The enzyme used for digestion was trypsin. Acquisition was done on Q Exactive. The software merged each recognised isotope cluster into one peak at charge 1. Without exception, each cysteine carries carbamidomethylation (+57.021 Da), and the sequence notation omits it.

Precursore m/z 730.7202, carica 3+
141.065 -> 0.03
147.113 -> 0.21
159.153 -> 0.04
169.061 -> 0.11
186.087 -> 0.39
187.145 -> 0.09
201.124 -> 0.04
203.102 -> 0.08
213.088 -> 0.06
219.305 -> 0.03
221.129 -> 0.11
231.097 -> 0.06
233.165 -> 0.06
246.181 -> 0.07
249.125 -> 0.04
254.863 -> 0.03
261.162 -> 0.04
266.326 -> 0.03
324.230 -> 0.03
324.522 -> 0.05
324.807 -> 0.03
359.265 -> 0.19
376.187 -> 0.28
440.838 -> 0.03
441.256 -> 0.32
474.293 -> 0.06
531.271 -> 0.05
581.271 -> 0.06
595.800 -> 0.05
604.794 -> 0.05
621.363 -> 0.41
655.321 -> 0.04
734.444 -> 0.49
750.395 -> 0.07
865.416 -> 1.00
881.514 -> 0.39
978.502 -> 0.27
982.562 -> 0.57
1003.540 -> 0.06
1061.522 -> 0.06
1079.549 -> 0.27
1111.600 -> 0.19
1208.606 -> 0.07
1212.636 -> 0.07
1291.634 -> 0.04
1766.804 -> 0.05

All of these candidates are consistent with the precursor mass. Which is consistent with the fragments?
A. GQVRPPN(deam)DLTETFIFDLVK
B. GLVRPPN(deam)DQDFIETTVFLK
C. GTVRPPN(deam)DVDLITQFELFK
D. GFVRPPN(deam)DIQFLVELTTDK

A, namely GQVRPPN(deam)DLTETFIFDLVK.

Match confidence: good, 95%
Peak identities:
- 147.113: y_1
- 169.061: b_2-NH3
- 186.087: b_2
- 203.102: internal-TE-CO
- 213.088: internal-PN(deam)
- 221.129: b_4^2
- 231.097: internal-TE
- 233.165: internal-FI-CO
- 246.181: y_2
- 249.125: internal-TF
- 261.162: internal-FI
- 359.265: y_3
- 376.187: internal-IFD
- 441.256: b_4
- 474.293: y_4
- 531.271: b_10-H2O^2
- 595.800: b_11-H2O^2
- 604.794: b_11^2
- 621.363: y_5
- 655.321: b_12^2
- 734.444: y_6
- 750.395: b_7
- 865.416: b_8
- 881.514: y_7
- 978.502: b_9
- 982.562: y_8
- 1061.522: b_10-H2O
- 1079.549: b_10
- 1111.600: y_9
- 1208.606: b_11
- 1212.636: y_10
- 1291.634: b_12-H2O